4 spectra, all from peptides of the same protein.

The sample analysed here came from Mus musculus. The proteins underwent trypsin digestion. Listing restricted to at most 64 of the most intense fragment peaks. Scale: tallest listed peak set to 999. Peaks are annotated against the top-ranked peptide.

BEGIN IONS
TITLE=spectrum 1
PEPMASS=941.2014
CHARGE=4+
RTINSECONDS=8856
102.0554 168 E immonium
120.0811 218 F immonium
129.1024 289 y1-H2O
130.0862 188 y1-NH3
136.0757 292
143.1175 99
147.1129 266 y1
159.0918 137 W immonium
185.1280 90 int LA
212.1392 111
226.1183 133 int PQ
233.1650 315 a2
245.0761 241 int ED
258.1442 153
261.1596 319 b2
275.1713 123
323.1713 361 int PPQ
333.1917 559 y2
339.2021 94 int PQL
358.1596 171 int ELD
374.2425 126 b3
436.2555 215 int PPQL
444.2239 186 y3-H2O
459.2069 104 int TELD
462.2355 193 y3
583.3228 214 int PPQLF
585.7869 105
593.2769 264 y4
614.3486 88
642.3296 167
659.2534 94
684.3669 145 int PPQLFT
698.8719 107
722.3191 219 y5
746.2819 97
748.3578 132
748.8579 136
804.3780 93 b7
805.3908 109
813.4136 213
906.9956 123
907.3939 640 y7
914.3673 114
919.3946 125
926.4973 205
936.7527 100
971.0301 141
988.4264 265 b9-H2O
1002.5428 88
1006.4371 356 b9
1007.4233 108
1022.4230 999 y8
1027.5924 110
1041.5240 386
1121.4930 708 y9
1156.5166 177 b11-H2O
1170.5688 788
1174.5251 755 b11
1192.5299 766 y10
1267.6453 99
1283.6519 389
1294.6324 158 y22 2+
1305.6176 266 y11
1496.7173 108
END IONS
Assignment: FILGEEDDSPAPPQLFTELDELLAVDGQEMEWK
Reliability: firm
Close rivals: none in contention

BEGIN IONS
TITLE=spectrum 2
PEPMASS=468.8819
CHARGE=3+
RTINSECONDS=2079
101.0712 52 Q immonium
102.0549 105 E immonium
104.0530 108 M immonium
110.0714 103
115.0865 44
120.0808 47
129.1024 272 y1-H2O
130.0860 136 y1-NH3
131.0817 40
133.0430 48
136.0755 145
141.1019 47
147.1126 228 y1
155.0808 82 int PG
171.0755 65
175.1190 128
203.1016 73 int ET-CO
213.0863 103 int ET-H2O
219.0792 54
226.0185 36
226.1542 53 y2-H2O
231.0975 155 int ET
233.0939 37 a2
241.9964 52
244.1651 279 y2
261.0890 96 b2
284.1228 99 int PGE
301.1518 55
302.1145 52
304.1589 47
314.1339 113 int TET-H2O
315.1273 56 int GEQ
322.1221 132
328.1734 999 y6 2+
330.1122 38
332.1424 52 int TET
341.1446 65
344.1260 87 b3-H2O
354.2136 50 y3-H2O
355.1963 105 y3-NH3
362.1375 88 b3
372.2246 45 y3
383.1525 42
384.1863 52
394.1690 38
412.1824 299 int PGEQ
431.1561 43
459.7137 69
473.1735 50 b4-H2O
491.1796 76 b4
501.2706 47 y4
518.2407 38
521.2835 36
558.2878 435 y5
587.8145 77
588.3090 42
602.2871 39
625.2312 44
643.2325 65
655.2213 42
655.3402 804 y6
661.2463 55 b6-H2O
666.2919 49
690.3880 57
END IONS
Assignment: METETSAPGEQPK
Reliability: firm
Close rivals: none in contention

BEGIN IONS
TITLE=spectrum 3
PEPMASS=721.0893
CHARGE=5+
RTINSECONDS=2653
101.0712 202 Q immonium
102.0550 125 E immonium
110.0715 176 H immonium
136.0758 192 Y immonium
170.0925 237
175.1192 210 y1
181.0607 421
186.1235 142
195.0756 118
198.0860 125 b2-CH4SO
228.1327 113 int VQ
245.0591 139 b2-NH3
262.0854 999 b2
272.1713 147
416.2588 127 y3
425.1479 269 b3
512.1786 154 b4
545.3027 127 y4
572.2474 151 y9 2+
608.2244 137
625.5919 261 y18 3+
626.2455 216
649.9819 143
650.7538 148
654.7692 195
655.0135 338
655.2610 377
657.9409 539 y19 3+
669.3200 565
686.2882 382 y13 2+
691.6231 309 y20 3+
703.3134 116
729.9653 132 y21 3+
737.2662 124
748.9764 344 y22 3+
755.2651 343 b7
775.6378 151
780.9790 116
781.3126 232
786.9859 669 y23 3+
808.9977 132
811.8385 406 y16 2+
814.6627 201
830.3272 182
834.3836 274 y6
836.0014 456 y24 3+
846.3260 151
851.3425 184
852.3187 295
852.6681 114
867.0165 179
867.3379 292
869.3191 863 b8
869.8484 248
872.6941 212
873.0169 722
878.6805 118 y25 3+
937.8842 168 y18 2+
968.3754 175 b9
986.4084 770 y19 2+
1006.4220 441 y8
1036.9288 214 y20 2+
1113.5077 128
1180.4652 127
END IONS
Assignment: NM[+15.9949]YSGGENVQM[+15.9949]NGDTPHDGGHGGGGHGDC[+57.0215]EELQR
Reliability: firm
Close rivals: none in contention

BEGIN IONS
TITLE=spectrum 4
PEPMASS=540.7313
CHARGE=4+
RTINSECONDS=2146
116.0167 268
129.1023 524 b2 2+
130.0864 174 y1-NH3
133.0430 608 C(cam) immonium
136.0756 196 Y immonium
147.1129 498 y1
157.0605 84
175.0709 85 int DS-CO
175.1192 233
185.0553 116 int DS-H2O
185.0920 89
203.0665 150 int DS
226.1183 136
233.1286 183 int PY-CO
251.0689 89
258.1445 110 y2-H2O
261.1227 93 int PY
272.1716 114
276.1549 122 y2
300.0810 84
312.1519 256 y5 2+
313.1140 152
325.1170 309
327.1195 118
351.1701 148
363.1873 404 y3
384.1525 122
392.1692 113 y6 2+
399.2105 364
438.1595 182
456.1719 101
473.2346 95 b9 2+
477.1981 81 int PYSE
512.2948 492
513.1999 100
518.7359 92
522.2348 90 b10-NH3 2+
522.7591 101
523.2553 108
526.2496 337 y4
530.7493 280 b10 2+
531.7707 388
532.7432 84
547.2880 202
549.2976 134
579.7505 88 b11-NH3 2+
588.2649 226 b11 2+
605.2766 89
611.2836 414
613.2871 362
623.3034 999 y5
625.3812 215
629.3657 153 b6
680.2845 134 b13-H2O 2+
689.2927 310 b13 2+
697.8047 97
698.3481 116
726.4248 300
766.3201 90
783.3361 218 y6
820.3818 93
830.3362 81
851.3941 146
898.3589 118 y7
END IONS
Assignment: KKGSLDSDNDDSDC[+57.0215]PYSEK
Reliability: firm
Close rivals: none in contention

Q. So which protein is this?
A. Electrogenic sodium bicarbonate cotransporter 1 (Slc4a4, O88343).

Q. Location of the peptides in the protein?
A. FILGEEDDSPAPPQLFTELDELLAVDGQEMEWK (94-126), NMYSGGENVQMNGDTPHDGGHGGGGHGDCEELQR (405-438), METETSAPGEQPK (857-869), KKGSLDSDNDDSDCPYSEK (1023-1041).

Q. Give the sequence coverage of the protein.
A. 99/1079 residues (9%).